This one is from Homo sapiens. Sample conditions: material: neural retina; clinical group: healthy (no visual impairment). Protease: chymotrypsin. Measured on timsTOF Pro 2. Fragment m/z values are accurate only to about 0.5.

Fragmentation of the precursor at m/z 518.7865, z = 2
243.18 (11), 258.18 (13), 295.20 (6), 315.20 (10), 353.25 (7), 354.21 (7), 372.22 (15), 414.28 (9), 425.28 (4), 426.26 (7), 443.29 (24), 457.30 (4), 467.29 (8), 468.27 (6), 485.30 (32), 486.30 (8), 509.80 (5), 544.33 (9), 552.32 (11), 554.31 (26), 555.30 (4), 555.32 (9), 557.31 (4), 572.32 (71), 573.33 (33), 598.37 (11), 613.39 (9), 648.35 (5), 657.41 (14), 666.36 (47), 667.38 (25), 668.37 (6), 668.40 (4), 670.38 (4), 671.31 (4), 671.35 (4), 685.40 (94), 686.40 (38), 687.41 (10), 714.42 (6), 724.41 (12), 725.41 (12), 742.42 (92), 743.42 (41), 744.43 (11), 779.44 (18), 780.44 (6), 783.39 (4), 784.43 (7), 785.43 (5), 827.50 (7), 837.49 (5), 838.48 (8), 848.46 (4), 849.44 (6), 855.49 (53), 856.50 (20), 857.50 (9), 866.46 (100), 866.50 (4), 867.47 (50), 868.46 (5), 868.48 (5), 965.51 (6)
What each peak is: b3 = 258.18; y2 = 295.20; b4-18 = 353.25; a5 = 457.30; b5-18 = 467.29; b5 = 485.30; b5 iso1 = 486.30; prec-18^2 = 509.80; y4 = 552.32; b6 = 613.39; y5-18 = 648.35; y5 = 666.36; y5 iso1 = 667.38; a7 = 714.42; b7-18 = 724.41; b7-17 = 725.41; b7 = 742.42; b7 iso1 = 743.42; y6 = 779.44; y6 iso1 = 780.44; a8 = 827.50; b8-18 = 837.49; b8-17 = 838.48; y7-18 = 848.46; y7-17 = 849.44; b8 = 855.49; b8 iso1 = 856.50; y7 = 866.46; y8 = 965.51
Potential peptides: {"AVSLNKEIY": "almost certain"}
Modified residues: none
Chemical formula: C47H77N11O15
Precursor mass error: -1.6 ppm
Intensity explained: 52%
Backbone bonds with an ion: 8 of 8
Taxon: Homo sapiens
Order not shown by the fragments: none